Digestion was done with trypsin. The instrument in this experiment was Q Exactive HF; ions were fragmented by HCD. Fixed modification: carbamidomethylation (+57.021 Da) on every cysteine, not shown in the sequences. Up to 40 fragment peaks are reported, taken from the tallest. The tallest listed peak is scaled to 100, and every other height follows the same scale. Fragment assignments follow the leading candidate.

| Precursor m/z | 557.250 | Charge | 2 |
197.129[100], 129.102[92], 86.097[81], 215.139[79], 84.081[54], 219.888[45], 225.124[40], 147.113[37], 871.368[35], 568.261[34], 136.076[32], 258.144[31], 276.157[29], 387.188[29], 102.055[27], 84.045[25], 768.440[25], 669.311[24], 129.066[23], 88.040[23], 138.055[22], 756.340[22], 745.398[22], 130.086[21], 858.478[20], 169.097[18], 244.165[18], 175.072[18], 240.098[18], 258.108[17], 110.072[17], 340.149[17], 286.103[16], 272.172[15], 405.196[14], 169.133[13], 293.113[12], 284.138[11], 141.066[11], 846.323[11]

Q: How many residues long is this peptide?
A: 9 residues.

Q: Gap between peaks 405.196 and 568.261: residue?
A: gap=163.065; residue=tyrosine (Y); residue mass=163.063

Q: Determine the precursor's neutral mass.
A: Neutral mass = 2 × (m/z − 1.00728) = 1112.485 Da.

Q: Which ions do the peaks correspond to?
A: 147.113 is y1 +K, 276.157 is y2 +E, 405.196 is y3 +E, 568.261 is y4 +Y, 669.311 is y5 +T, 756.340 is y6 +S, 871.368 is y7 +D, 129.102 is y1-H2O, 130.086 is y1-NH3, 258.144 is y2-H2O, 387.188 is y3-H2O, 225.124 is b2-H2O, 340.149 is b3-H2O, 102.055 is a1, 215.139 is a2, 293.113 is internal YE, 84.045 is Imm-E-H2O, 84.081 is Imm-K-NH3, 86.097 is Imm-L/I, 88.040 is Imm-D, 136.076 is Imm-Y

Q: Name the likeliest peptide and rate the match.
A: ELDSTYEEK (confidence 99%)

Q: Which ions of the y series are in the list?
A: y1, y2, y3, y4, y5, y6 and y7.